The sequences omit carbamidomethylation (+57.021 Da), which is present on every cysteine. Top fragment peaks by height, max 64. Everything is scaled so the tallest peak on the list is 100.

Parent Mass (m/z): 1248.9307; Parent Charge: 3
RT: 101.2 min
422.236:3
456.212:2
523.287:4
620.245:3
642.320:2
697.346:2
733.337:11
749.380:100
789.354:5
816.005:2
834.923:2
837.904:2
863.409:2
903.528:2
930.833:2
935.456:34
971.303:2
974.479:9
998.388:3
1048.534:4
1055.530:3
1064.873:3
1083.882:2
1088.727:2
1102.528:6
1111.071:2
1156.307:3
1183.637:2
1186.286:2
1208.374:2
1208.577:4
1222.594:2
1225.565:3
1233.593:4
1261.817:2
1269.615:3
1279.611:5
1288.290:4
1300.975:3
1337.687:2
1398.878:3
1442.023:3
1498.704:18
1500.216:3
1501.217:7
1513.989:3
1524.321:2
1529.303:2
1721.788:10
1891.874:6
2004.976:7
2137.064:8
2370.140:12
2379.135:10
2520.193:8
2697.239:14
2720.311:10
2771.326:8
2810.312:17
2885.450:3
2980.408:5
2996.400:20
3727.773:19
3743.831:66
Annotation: 422.236 (y3), 523.287 (y4), 620.245 (b5), 733.337 (b6), 749.380 (y6), 935.456 (y7), 974.479 (b9), 1048.534 (y8), 1102.528 (b10), 1208.577 (y9), 1233.593 (y21-NH3++), 1279.611 (y10), 1891.874 (b17-H2O), 2004.976 (b18-H2O), 2370.140 (y20), 2379.135 (b21), 2520.193 (b23-NH3), 2697.239 (b24), 2771.326 (y23), 2810.312 (b25), 2996.400 (b26)
First choice: MSICQLGALQCLGQTFTLLQDSACIWPETQFK - 90%
Molecular formula: C164H258N42O50S4 | Monoisotopic mass: 3743.7820 Da | Explained intensity: 55% | Bond coverage: 13 of 31 | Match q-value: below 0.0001

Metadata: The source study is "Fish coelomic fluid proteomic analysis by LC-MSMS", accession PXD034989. For digestion, trypsin was used. Instrument used: timsTOF Pro.